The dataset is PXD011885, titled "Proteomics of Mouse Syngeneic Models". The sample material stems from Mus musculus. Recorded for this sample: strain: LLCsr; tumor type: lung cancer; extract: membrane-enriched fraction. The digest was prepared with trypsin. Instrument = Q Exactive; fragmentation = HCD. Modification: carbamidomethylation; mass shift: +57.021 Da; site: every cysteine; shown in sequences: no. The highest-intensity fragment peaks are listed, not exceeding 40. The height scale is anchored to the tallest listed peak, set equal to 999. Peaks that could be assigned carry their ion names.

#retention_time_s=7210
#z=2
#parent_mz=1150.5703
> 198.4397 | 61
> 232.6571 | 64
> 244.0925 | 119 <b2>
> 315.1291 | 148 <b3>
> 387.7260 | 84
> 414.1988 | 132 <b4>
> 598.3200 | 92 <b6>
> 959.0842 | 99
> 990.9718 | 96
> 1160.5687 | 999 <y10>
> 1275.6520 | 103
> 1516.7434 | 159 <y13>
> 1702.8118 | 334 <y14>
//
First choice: NEAVLAWDQIPVDDQNGFIR (90%)
Modifications: none | Chemical formula: C102H154N28O33 | Calculated monoisotopic mass: 2299.1233 Da | Intensity explained: 80% | Backbone bonds with an ion: 6 of 19 | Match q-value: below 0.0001 | From protein: Interleukin-6 receptor subunit beta (Il6st, Q00560) | Taxon: Mus musculus | Observed mass: 2299.126 Da | Order taken from the database: N1-E2, L5-A6, D8-I10, P11-R20